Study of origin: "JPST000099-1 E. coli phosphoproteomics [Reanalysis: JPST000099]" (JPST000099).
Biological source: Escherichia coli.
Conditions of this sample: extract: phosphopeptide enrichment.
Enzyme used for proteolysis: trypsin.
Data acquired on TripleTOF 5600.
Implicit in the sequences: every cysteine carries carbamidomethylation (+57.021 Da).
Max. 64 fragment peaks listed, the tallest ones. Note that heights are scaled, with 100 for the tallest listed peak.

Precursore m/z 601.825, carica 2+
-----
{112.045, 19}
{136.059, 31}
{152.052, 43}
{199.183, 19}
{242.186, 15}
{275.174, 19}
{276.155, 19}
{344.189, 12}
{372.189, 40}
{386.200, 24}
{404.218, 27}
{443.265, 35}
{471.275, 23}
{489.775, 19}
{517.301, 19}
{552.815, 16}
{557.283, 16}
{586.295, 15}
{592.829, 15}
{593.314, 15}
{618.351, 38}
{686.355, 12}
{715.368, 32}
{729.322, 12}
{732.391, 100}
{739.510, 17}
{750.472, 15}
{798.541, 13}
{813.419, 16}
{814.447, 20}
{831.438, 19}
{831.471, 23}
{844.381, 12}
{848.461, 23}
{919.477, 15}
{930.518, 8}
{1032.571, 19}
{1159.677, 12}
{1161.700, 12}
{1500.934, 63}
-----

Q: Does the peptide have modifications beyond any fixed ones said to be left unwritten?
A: Yes. To report: cyclisation to pyroglutamate on the N-terminus.

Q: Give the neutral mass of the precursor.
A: Neutral mass = 2 × (m/z − 1.00728) = 1201.635 Da.

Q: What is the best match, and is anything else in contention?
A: [Gln->pyro-Glu]-QLFVNTLQEK (confidence 99%)

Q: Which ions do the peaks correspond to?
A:
y(6) 732.391
b(3) 372.189
y(5) 618.351
y(6)-17 715.368
y(3) 404.218
y(3)-18 386.200
y(7) 831.471
y(7)-17 814.447
y(2) 276.155
y(8)^2+ 489.775
y(4) 517.301
parent-18^2+ 592.829
parent-17^2+ 593.314
b(6) 686.355

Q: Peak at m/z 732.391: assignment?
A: That's y(6) at m/z 732.391, in other words the last 6 residues (NTLQEK), charge 1+.

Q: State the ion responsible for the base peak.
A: Peak m/z 732.391 -> y(6): the last 6 residues (NTLQEK), charge 1+.

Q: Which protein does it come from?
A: Aspartate aminotransferase (aspC, P00509), residues 323 to 332.

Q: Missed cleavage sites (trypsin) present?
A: No missed cleavages.